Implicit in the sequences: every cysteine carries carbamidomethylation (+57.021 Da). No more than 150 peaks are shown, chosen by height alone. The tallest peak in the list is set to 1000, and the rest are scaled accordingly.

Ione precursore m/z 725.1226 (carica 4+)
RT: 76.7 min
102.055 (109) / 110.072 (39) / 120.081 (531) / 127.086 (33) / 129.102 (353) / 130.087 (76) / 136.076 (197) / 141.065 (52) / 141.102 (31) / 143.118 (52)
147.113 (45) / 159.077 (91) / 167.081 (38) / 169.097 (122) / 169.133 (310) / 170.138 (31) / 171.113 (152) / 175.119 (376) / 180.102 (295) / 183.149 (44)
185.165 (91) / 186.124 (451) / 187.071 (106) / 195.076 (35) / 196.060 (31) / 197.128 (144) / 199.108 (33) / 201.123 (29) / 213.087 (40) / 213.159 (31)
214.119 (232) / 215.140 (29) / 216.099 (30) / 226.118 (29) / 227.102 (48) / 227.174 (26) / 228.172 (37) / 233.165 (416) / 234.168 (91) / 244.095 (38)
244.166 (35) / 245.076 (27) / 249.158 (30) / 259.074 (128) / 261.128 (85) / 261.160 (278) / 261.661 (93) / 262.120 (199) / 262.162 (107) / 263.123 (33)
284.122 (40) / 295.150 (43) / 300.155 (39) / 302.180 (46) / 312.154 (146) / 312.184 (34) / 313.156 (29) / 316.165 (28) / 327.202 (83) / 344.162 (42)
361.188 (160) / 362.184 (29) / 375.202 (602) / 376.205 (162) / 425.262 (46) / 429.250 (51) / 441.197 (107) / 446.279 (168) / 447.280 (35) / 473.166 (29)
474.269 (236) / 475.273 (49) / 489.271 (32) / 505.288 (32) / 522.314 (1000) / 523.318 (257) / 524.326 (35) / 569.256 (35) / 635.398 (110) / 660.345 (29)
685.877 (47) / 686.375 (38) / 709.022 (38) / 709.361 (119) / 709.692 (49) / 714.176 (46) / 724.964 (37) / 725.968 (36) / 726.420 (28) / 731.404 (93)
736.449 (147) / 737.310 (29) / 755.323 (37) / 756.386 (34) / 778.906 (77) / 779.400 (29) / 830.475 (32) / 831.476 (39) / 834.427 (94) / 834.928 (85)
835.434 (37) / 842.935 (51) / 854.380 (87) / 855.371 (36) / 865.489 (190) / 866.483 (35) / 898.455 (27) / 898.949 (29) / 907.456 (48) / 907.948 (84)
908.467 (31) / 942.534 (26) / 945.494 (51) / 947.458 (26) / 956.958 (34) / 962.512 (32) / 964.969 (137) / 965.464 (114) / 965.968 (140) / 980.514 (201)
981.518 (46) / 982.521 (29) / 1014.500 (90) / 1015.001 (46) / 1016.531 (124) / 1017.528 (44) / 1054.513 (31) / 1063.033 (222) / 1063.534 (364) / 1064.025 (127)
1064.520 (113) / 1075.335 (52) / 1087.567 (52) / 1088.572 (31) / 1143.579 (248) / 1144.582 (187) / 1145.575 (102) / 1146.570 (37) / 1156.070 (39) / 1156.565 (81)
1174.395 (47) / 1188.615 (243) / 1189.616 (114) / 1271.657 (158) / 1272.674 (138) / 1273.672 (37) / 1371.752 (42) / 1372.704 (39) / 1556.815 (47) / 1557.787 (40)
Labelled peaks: 102.055 imm E, 110.072 imm H, 120.081 imm F, 136.076 imm Y, 143.118 IG-CO internal, 159.077 GE-CO internal, 169.133 PV-CO internal, 170.138 PV-CO internal 13C, 171.113 IG internal, 175.119 y1, 185.165 VI-CO internal, 186.124 NV-CO internal, 187.071 GE internal, 197.128 PV internal, 199.108 EP-CO internal, 213.159 VI internal, 214.119 NV internal, 215.140 TL internal, 227.102 EP internal, 228.172 VK internal, 233.165 a2, 234.168 a2 13C, 245.076 DE internal, 261.160 b2, 262.120 FN internal, 262.162 b2 13C, 263.123 FN internal 13C, 284.122 GEP internal, 295.150 y2-NH3, 300.155 IGE internal, 312.154 PVD internal, 313.156 PVD internal 13C, 327.202 NVI internal, 361.188 FNV internal, 375.202 b3, 376.205 b3 13C, 425.262 y3, 441.197 EPVD internal, 446.279 a4, 447.280 a4 13C, 474.269 b4, 475.273 b4 13C, 505.288 y4-NH3, 522.314 y4, 523.318 y4 13C, 524.326 y4 13C2, 569.256 PVDEQ internal, 635.398 y5, 685.877 y11^2+, 686.375 y11^2+ 13C, 709.022 y18^3+, 736.449 y6, 756.386 b7-NH3, 778.906 y13^2+, 834.427 y14-NH3^2+, 834.928 y14-NH3^2+ 13C, 835.434 y14-NH3^2+ 13C2, 842.935 y14^2+, 865.489 y7, 898.455 y15-H2O^2+, 898.949 y15-H2O^2+ 13C, 907.456 y15^2+, 962.512 y8-H2O, 964.969 y16^2+, 965.464 y16^2+ 13C, 965.968 y16^2+ 13C2, 980.514 y8, 981.518 y8 13C, 982.521 y8 13C2, 1014.500 y17^2+, 1015.001 y17^2+ 13C, 1054.513 y18-NH3^2+, 1063.033 y18^2+, 1063.534 y18^2+ 13C, 1143.579 y9, 1144.582 y9 13C, 1145.575 y9 13C2, 1146.570 y9 13C3, 1156.070 y20^2+, 1156.565 y20^2+ 13C, 1556.815 y13
Best candidate: IFNVIGEPVDEQGEVKYDETLPIHR
Probability correct: 99%
Also possible: none found
Modified residues: none
Molecular formula: C130H201N33O42
Theoretical neutral mass: 2896.4607 Da
Precursor mass error: +0.2 ppm
Explained intensity: 71%
Bonds covered: 19 of 24
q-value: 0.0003
Protein's organism: Phaeodactylum tricornutum
Precursor neutral mass: 2896.461 Da
Order not fixed by the main ion series: I1-F2, G6-E7, G13-E14, V15-K16, I23-H24
Looks chimeric with: LM[Oxidation]TAADVLESLNR (2+, m/z 724.88): 261.128 b2, 731.404 y6, 830.475 y7, 945.494 y8, 1016.531 y9, 1087.567 y10, 1188.615 y11

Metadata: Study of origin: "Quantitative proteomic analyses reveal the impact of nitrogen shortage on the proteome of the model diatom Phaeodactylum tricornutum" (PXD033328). Material from Phaeodactylum tricornutum was analysed. Sample conditions: strain: Pt1 CCMP2561; material: cells; time: 7 days. Peptides were generated by digestion with trypsin. How were the spectra acquired? On Q Exactive HF, using HCD.